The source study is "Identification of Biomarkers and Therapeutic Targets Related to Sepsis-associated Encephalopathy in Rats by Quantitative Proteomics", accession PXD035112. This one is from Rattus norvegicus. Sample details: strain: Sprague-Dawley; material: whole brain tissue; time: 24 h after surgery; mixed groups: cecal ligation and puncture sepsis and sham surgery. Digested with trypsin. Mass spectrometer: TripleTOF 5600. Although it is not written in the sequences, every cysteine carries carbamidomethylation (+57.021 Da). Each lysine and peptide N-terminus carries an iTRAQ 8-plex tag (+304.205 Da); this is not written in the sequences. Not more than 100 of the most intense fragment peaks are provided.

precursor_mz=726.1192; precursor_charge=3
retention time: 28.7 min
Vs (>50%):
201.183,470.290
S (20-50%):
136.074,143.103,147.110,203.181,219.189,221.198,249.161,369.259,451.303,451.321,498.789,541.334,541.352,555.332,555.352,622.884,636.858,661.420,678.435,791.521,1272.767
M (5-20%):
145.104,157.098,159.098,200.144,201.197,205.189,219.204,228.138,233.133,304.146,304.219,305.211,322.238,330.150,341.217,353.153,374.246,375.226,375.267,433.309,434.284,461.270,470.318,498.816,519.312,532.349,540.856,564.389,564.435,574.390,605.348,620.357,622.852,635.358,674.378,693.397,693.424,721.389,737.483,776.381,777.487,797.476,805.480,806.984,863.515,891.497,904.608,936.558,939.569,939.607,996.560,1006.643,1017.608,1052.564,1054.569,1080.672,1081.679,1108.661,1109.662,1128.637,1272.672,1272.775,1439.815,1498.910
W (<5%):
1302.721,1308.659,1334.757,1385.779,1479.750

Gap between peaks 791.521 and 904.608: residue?
Difference 113.087, in line with leucine or isoleucine (L/I) (residue mass 113.084).

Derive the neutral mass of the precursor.
In daltons, 2175.336, from (m/z − 1.00728) × 3.

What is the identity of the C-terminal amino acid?
Lysine, symbol K.

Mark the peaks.
- 451.32: y_1 +K
- 678.44: y_3 +NL
- 791.52: y_4 +I
- 904.61: y_5 +I
- 1439.82: y_10
- 369.26: b_1 2+ +K
- 939.57: b_3 +SD
- 470.29: b_3 2+
- 1109.66: b_5 +GI
- 555.35: b_5 2+
- 693.42: b_7 2+ +YI
- 1498.91: b_8 +I
- 806.98: b_9 2+ +N
- 863.52: b_10 2+ +L
- 433.31: y_1-H2O
- 434.28: y_1-NH3
- 661.42: y_3-NH3
- 1081.68: a_5
- 341.22: int(IIN)
- 136.07: imm Y
- 305.21: cleaved tag

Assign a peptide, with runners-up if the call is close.
KSDGIYIINLK
How sure: very high, 99%

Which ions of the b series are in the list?
b1, b3, b5, b7, b8, b9 and b10.

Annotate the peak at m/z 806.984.
You are looking at b_9 2+ at m/z 806.984, which corresponds to the first 9 residues (KSDGIYIIN), charge 2+.